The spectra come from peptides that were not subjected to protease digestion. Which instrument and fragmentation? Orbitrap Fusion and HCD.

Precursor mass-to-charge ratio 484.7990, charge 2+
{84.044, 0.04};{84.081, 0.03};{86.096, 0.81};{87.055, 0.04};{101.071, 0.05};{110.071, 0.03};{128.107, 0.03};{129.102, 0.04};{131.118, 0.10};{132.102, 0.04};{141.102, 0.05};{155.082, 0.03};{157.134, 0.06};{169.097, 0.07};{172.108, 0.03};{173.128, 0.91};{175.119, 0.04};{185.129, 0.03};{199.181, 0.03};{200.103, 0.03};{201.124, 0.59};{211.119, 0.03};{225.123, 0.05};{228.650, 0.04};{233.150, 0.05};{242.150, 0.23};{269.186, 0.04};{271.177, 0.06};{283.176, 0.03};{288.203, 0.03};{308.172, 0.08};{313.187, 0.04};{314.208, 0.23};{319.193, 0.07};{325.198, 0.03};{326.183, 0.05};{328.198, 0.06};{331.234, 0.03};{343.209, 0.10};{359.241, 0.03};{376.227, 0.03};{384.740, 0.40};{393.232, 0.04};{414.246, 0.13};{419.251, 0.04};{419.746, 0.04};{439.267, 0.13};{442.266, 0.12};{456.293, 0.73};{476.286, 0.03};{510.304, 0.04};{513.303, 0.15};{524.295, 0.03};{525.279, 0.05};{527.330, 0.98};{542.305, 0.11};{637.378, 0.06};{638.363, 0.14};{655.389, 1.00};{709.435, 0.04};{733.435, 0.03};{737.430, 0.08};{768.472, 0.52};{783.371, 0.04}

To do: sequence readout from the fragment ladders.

The neutral mass calculated from the precursor m/z 484.7990 and charge 2+ is 967.583 Da.

y series read C-terminus first; origin at water plus a proton (19.018):
y1 132.102: +113.084 = L/I
y2 288.203: +156.101 = R
y3 359.241: +71.038 = A
y4 456.293: +97.052 = P
y5 527.330: +71.037 = A
y6 655.389: +128.059 = Q
y7 768.472: +113.083 = L/I
Whole peptide (MH+) minus the last y ion: 200.12 = tentatively L/I + S, or T + V, order unknown

From the N-terminus, the b series, with one proton (1.007) as its origin:
b2 201.124: +200.117 = tentatively L/I + S, or T + V, order unknown
b3 314.208: +113.084 = L/I
b4 442.266: +128.058 = Q
b5 513.303: +71.037 = A

Partial sequence: {200.117}LQAPARL. Each L may be isoleucine.

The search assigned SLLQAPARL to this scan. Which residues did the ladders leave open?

SL accounts for the 200.117 gap (calc. 200.116).
The peptide's calculated mass is 967.581 Da.

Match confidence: very strong, 99%
Fragment matches: 132.102 = y1, 288.203 = y2, 359.241 = y3, 456.293 = y4, 228.650 = y4^2, 527.330 = y5, 655.389 = y6, 328.198 = y6^2, 768.472 = y7, 384.740 = y7^2, 201.124 = b2, 314.208 = b3, 442.266 = b4, 513.303 = b5, 419.251 = b8^2, 271.177 = y2-17, 439.267 = y4-17, 510.304 = y5-17, 638.363 = y6-17, 376.227 = y7-17^2, 173.128 = a2, 476.286 = prec-17^2, 141.102 = int. AP-28, 169.097 = int. AP, 172.108 = int. QA-28, 200.103 = int. QA, 242.150 = int. LQ, 313.187 = int. LQA, 325.198 = int. PAR, 84.044 = imm. Q-17, 86.096 = imm. L/I, 101.071 = imm. Q